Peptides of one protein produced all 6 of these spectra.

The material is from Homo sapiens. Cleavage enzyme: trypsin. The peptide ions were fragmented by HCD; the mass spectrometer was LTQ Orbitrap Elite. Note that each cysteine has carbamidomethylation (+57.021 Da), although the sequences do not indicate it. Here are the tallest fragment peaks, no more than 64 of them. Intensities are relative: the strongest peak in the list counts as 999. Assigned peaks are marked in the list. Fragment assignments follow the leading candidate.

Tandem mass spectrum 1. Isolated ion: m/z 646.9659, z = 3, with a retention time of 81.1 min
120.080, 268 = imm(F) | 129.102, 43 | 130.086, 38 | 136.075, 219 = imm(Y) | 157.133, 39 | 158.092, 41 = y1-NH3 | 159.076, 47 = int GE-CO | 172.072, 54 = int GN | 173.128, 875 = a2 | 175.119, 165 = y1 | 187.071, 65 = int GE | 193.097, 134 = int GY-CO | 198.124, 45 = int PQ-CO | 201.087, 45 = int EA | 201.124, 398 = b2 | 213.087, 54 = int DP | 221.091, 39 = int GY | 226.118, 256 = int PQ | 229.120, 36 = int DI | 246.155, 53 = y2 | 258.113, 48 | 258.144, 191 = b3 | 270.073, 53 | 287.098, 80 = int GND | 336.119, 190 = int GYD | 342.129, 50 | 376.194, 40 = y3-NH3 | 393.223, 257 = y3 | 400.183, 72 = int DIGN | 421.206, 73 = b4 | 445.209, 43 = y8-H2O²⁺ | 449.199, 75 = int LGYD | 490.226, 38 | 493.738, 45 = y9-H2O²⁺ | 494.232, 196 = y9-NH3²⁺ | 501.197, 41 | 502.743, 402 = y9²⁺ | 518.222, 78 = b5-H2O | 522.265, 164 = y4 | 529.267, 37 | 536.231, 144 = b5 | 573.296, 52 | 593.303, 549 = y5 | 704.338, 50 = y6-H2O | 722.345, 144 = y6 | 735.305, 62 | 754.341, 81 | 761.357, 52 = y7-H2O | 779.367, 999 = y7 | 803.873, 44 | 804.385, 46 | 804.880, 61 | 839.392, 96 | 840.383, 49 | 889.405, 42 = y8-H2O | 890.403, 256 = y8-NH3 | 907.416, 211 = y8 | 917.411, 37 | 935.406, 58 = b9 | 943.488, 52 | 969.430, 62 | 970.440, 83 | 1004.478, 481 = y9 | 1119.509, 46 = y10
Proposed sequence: SLGYDIGNDPQGEAEFAR (0.99)

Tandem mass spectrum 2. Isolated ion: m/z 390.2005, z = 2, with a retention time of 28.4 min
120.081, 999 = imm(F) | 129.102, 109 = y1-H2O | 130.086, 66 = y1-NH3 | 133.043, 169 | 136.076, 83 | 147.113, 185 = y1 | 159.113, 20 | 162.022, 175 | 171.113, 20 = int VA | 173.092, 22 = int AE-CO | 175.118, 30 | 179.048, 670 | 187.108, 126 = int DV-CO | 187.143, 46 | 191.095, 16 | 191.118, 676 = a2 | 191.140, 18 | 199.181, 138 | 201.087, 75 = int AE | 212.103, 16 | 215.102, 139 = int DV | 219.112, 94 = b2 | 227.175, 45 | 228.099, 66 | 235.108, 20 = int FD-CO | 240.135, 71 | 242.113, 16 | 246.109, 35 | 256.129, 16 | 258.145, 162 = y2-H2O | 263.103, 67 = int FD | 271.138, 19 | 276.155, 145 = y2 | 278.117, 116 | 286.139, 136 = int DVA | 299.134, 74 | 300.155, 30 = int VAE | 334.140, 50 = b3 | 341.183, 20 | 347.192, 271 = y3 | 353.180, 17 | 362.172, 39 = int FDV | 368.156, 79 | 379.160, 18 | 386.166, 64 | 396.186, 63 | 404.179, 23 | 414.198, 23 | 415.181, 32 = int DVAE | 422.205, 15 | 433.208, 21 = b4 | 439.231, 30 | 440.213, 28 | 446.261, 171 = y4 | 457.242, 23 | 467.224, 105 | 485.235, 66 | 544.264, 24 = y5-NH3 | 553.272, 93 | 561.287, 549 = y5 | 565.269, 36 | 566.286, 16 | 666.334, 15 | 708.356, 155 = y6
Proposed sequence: AFDVAEK (0.99)

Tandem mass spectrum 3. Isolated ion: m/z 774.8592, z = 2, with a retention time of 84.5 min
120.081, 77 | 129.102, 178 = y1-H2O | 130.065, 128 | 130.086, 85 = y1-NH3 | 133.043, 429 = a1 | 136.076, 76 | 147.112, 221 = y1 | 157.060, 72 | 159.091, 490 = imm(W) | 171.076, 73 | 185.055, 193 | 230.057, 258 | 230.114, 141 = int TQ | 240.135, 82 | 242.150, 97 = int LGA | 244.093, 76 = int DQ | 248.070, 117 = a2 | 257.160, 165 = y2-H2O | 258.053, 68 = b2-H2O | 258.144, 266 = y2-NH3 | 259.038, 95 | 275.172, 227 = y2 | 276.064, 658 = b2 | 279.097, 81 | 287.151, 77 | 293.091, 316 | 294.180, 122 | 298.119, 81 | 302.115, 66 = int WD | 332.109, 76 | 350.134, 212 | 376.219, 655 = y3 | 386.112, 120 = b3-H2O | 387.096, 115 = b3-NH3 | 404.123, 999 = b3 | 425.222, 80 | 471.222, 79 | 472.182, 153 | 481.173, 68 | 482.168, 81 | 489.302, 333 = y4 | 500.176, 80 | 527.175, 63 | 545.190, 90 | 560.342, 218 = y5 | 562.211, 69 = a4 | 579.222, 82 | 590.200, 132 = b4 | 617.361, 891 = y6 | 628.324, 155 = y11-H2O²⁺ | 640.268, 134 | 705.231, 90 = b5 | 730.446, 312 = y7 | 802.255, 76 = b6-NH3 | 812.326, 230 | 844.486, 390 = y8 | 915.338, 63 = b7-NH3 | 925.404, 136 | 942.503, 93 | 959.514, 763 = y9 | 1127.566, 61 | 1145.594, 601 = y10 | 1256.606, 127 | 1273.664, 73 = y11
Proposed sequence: CDQWDNLGALTQK (0.99)

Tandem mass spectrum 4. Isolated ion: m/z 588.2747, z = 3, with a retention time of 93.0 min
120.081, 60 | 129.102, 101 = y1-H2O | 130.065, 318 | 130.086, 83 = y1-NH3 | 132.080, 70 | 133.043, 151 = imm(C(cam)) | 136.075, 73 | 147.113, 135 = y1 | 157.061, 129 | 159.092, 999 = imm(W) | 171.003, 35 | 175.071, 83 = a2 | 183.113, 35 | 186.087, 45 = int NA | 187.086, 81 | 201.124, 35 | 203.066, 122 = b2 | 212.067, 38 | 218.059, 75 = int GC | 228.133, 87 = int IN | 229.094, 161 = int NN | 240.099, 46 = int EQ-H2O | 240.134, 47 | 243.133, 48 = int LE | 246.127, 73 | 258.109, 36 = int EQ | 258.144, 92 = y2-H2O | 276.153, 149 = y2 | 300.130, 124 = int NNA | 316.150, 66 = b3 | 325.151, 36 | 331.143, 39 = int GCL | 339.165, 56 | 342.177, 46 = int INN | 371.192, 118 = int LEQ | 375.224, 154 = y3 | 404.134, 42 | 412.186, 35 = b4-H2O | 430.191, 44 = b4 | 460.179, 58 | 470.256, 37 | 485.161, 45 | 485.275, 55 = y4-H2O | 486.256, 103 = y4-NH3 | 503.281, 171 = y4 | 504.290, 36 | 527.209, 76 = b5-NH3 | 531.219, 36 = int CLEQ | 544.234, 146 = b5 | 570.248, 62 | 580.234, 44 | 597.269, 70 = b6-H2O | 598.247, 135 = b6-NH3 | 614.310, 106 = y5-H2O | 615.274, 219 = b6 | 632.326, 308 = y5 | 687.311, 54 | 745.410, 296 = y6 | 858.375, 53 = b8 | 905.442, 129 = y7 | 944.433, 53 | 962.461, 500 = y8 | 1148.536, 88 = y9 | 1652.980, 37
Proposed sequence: SDINNAWGCLEQVEK (0.99)

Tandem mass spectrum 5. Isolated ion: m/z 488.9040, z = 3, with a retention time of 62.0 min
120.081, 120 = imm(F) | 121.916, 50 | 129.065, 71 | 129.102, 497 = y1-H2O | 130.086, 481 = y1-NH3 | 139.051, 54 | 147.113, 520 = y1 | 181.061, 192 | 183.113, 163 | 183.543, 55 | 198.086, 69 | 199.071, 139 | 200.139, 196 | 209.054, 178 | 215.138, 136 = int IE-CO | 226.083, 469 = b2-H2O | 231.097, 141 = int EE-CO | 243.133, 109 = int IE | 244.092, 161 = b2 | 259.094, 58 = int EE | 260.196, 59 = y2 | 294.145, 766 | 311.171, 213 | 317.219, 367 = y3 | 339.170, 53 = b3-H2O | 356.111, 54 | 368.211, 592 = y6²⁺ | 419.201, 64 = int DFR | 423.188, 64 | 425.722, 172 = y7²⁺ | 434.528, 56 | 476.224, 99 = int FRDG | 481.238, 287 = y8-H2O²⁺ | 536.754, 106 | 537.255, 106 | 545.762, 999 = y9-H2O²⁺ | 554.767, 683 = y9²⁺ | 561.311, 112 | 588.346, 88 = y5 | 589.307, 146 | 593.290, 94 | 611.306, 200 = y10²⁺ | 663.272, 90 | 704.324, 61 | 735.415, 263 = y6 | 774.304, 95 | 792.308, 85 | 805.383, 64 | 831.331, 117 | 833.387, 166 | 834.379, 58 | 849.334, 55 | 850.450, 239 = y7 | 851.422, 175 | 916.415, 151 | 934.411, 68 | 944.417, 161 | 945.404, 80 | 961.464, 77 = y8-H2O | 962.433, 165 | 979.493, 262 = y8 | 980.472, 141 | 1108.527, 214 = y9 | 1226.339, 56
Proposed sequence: ENIEEDFRDGLK (0.99)

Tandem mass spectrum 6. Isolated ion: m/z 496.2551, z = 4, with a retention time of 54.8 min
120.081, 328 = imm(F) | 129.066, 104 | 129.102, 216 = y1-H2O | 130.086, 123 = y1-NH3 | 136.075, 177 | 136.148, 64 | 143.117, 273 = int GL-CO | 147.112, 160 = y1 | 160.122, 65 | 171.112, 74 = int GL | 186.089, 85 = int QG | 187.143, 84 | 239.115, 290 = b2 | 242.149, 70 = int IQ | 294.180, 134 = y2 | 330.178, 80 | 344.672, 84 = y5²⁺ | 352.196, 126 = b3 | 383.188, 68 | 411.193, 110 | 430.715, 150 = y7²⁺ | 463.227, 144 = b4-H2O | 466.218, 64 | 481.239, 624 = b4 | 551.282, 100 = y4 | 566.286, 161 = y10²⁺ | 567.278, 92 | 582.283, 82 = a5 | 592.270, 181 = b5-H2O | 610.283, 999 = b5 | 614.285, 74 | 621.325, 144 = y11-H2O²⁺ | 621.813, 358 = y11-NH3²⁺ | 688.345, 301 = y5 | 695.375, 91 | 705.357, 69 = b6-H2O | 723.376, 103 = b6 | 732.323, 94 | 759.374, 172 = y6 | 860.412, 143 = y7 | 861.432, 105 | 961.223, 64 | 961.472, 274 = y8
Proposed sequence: HTIEEIQGLTTAHEQFK (0.99)

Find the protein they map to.
Alpha-actinin-1 (ACTN1, P12814).

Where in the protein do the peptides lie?
ENIEEDFRDGLK (53-64), AFDVAEK (208-214), SDINNAWGCLEQVEK (362-376), CDQWDNLGALTQK (480-492), HTIEEIQGLTTAHEQFK (539-555), SLGYDIGNDPQGEAEFAR (777-794).

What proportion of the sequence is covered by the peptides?
82/892 residues (9%).